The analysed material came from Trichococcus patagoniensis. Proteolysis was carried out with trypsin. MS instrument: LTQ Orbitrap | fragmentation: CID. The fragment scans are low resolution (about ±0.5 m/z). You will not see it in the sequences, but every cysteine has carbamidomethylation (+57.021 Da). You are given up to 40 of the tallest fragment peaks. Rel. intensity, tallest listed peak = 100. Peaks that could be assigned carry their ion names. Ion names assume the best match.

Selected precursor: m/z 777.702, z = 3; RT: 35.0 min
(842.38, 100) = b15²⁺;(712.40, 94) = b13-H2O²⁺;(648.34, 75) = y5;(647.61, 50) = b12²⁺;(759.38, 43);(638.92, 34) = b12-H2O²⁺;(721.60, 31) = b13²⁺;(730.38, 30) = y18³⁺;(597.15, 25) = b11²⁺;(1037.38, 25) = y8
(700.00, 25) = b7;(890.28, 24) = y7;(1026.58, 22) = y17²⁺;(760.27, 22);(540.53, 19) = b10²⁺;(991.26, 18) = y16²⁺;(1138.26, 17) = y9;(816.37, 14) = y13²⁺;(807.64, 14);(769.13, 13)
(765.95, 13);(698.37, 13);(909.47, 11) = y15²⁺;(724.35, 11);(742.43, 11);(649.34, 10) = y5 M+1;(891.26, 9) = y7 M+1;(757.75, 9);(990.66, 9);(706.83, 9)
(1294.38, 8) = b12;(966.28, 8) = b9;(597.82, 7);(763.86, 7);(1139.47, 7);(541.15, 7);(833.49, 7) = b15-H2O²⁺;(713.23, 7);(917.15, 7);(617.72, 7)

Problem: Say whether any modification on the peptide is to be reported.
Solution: None to report.

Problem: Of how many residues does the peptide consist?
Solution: It contains 20 residues.

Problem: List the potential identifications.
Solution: AAHAYADEHNLTFIEPFNDR
Match confidence: firm, 99%

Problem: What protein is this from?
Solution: L-threonine dehydratase (ilvA, A0A2T5IKX1), residues 137 to 156.

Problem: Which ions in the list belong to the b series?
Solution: b7, b9, b10, b11, b12, b13 and b15.

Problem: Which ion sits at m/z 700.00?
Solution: At m/z 700.00: b7, corresponding to the first 7 residues (AAHAYAD), charge 1+.